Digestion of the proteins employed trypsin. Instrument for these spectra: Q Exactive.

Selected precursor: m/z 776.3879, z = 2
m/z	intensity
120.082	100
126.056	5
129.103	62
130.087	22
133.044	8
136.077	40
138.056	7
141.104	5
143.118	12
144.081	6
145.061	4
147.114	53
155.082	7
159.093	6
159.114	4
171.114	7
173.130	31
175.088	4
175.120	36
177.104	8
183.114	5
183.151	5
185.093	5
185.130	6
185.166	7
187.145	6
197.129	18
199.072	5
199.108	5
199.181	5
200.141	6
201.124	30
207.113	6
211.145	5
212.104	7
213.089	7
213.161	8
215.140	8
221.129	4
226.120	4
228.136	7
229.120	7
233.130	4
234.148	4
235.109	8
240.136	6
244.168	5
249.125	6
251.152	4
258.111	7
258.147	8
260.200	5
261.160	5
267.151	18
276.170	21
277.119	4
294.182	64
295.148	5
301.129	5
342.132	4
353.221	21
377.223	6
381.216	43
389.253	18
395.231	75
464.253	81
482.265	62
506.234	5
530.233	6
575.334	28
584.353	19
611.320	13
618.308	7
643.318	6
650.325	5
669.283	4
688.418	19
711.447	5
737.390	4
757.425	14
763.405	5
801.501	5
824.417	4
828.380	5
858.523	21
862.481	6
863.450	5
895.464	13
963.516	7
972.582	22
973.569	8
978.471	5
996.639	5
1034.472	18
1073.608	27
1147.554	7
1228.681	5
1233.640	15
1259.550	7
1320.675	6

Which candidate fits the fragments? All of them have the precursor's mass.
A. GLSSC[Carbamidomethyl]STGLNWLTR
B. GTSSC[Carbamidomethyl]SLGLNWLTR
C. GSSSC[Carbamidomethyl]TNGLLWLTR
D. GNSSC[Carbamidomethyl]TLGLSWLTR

Option C, GSSSC[Carbamidomethyl]TNGLLWLTR. Compare the matched b and y ions: 6 for A, 5 for B, 12 for C and 4 for D.

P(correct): 99%
Peak annotations:
175.120  y1
276.170  y2
389.253  y3
575.334  y4
688.418  y5
801.501  y6
858.523  y7
972.582  y8
1073.608  y9
1233.640  y10
1320.675  y11
145.061  b2
133.044  imm. C(cam)
159.093  imm. W